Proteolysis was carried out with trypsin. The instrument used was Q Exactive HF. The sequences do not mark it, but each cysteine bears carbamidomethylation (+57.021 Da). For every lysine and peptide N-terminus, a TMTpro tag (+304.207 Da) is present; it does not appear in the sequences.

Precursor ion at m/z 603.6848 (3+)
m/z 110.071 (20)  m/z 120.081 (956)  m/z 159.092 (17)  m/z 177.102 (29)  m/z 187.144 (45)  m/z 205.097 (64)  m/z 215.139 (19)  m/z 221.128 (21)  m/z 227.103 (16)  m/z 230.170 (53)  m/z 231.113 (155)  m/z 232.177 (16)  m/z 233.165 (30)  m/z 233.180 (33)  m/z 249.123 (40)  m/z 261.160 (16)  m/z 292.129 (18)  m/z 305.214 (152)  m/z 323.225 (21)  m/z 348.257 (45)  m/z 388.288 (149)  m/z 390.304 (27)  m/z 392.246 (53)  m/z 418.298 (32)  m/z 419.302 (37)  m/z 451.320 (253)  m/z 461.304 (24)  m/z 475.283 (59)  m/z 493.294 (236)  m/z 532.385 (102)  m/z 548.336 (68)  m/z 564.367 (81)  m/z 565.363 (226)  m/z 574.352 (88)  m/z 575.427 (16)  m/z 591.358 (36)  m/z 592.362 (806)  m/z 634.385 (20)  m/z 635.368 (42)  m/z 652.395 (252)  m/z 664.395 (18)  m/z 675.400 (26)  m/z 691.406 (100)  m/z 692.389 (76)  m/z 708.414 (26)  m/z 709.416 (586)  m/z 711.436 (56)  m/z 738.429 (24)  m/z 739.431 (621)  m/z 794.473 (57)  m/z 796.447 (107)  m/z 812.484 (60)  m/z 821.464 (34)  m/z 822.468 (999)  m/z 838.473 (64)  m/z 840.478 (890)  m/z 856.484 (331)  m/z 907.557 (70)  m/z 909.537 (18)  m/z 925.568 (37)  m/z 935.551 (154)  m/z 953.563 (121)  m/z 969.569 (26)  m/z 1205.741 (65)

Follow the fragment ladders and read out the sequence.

The precursor at m/z 603.6848, charge 3+, has a neutral mass of 1808.033 Da.

Starting from water plus a proton (19.018), the y series reads from the C-terminus:
y1 451.320: +432.302 = K(+304.21)
y2 565.363: +114.043 = N
y3 652.395: +87.032 = S
y4 709.416: +57.021 = G
y5 856.484: +147.068 = F
y6 969.569: +113.085 = L/I
Delta mass, final y ion to intact peptide (MH+): 839.47 = an unresolved gap

b ladder, read from the N-terminal end, beginning with a proton (1.007):
b1 392.246: +391.239 = S with the terminal +304.21
b2 493.294: +101.048 = T
b3 592.362: +99.068 = V
b4 739.431: +147.069 = F
b5 840.478: +101.047 = T
b6 953.563: +113.085 = L/I

With a calculated mass of 1808.033 Da, STVFTIFGSNK is the matched peptide. The steps do not tell L from I, so the letters chosen there are not shown by the ladders.

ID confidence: 99%
Peak identities: 451.320 [y1 +K] | 565.363 [y2 +N] | 652.395 [y3 +S] | 709.416 [y4 +G] | 856.484 [y5 +F] | 969.569 [y6 +I] | 392.246 [b1 +S] | 493.294 [b2 +T] | 592.362 [b3 +V] | 739.431 [b4 +F] | 840.478 [b5 +T] | 953.563 [b6 +I] | 548.336 [y2-NH3] | 634.385 [y3-H2O] | 635.368 [y3-NH3] | 691.406 [y4-H2O] | 692.389 [y4-NH3] | 838.473 [y5-H2O] | 475.283 [b2-H2O] | 574.352 [b3-H2O] | 822.468 [b5-H2O] | 935.551 [b6-H2O] | 564.367 [a3] | 711.436 [a4] | 812.484 [a5] | 925.568 [a6] | 177.102 [int(FG-CO)] | 187.144 [int(TI-CO)] | 205.097 [int(FG)] | 215.139 [int(TI)] | 221.128 [int(FT-CO)] | 231.113 [int(FT-H2O)] | 233.165 [int(IF-CO)] | 249.123 [int(FT)] | 261.160 [int(IF)] | 292.129 [int(FGS)] | 120.081 [immonium F] | 305.214 [whole tag]